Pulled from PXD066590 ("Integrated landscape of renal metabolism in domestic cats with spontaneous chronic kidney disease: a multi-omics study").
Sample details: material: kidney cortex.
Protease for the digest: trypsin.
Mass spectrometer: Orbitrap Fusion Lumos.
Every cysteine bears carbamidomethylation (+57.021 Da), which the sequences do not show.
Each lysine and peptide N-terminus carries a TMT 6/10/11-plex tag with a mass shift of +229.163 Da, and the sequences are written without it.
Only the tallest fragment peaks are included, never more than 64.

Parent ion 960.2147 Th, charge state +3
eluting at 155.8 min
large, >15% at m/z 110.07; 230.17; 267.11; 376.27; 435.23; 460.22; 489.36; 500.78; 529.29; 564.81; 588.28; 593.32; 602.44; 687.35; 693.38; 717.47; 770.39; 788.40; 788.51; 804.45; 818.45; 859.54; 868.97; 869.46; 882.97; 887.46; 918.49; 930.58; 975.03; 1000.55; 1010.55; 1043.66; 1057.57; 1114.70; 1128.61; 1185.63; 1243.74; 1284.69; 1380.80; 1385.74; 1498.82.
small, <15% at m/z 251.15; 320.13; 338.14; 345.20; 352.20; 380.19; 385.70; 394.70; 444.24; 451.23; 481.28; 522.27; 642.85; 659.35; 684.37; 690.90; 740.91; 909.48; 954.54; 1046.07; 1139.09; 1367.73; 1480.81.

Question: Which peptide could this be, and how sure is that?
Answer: DDQVTVIGAGVTLHEALAAADLLK (secure)

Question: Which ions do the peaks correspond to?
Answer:
m/z 110.07: H immonium
m/z 230.17: intact tag
m/z 251.15: internal LH
m/z 267.11: internal HE
m/z 320.13: internal HEA-H2O
m/z 338.14: internal HEA
m/z 345.20: b1
m/z 352.20: internal TLH
m/z 376.27: y1
m/z 380.19: internal LHE
m/z 451.23: internal LHEA
m/z 460.22: b2
m/z 489.36: y2
m/z 588.28: b3
m/z 602.44: y3
m/z 659.35: a4
m/z 687.35: b4
m/z 690.90: y11^2
m/z 717.47: y4
m/z 770.39: b5-H2O
m/z 788.40: b5
m/z 788.51: y5
m/z 818.45: b14^2
m/z 859.54: y6
m/z 869.46: b6-H2O
m/z 882.97: b15^2
m/z 887.46: b6
m/z 909.48: b16-H2O^2
m/z 918.49: b16^2
m/z 930.58: y7
m/z 954.54: parent-NH3^3
m/z 975.03: b17^2
m/z 1000.55: b7
m/z 1010.55: b18^2
m/z 1043.66: y8
m/z 1046.07: b19^2
m/z 1057.57: b8
m/z 1114.70: y9
m/z 1128.61: b9
m/z 1139.09: b21^2
m/z 1185.63: b10
m/z 1243.74: y10
m/z 1284.69: b11
m/z 1367.73: b12-H2O
m/z 1380.80: y11
m/z 1385.74: b12
m/z 1480.81: b13-H2O
m/z 1498.82: b13

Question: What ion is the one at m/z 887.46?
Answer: m/z 887.46 is b6: the first 6 residues (DDQVTV), charge 1+.

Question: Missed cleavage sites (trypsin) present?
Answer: No site was missed.

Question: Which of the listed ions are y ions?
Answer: y1, y2, y3, y4, y5, y6, y7, y8, y9, y10 and y11.

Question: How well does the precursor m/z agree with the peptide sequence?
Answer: We calculate m/z 960.2145, so the error is +0.2 ppm.